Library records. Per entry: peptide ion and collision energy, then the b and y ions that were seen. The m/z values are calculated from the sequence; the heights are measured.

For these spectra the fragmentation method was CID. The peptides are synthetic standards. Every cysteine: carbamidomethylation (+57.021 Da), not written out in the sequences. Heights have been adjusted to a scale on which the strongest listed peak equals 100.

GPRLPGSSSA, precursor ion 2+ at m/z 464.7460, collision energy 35
155.081 1 b2
177.087 12 y2
261.163 1 b5 2+
264.119 6 y3
289.674 1 b6 2+
311.183 4 b3
333.190 2 b7 2+
351.151 2 y4
376.706 15 b8 2+
408.173 1 y5
420.222 100 b9 2+
424.267 37 b4
436.235 2 y9 2+
505.225 31 y6
521.319 3 b5
578.341 4 b6
618.309 3 y7
665.373 18 b7
752.405 24 b8
774.410 1 y8
839.437 1 b9

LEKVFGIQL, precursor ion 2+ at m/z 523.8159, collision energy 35
243.134 38 b2
260.160 33 y2
371.229 11 b3
373.245 3 y3
394.239 4 b7 2+
402.753 7 y7 2+
430.266 21 y4
458.269 100 b8 2+
467.274 2 y8 2+
470.297 20 b4
577.334 25 y5
617.366 41 b5
674.387 6 b6
676.403 12 y6
787.471 79 b7
804.498 49 y7
915.530 12 b8
933.540 5 y8

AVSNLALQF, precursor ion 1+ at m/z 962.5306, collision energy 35
294.145 1 y2
372.188 1 b4
407.229 2 y3
478.266 3 y4
485.272 12 b5
556.309 27 b6
591.350 4 y5
669.393 60 b7
705.393 4 y6
792.425 10 y7
797.452 100 b8
891.493 1 y8